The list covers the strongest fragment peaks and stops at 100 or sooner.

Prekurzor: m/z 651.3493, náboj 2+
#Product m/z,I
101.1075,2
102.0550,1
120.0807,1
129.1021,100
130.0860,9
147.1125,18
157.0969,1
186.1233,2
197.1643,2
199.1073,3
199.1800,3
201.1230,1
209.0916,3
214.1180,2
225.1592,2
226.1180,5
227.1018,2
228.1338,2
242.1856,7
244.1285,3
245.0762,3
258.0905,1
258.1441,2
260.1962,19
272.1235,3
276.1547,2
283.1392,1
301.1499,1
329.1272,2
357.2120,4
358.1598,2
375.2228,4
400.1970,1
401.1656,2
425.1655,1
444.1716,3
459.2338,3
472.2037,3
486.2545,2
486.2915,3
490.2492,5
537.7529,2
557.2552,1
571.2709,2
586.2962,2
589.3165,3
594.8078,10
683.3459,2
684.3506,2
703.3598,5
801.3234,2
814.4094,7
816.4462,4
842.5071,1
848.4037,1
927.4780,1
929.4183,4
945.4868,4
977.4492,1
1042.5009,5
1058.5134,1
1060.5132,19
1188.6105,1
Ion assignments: 129.1021 = y1-H2O | 1060.5132 = y9 | 260.1962 = y2 | 147.1125 = y1 | 594.8078 = y10 2+ | 130.0860 = y1-NH3 | 242.1856 = b2 | 1042.5009 = b9 | 703.3598 = y6 | 490.2492 = y4 | 375.2228 = y3 | 357.2120 = b3 | 816.4462 = y7 | 945.4868 = y8 | 472.2037 = int(DELN) | 589.3165 = y5 | 444.1716 = int(NVDD) | 358.1598 = int(DEL) | 586.2962 = y10-NH3 2+ | 486.2545 = b4 | 225.1592 = b2-NH3 | 101.1075 = immonium K | 1188.6105 = y10 | 102.0550 = immonium E | 927.4780 = b8
Peptide call: IKDELNVDDIK
Chance of being right: 99%
Precursor mass error: -2.6 ppm | Share of listed intensity explained: 74% | Bond coverage: 10 of 10 | Taxon: Acetivibrio thermocellus | Residues whose order the peaks leave open: none

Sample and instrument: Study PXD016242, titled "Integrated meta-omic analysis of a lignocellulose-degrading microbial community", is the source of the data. Sample conditions: organism: SEM1b microbial consortium (Ruminiclostridium thermocellum, Coprothermobacter proteolyticus, Methanothermobacter thermautotrophicus and others); material: cells from culture; medium: spruce cellulose medium; time: 18 h. The proteins were cleaved with trypsin. Instrument: Q Exactive; fragmentation: HCD.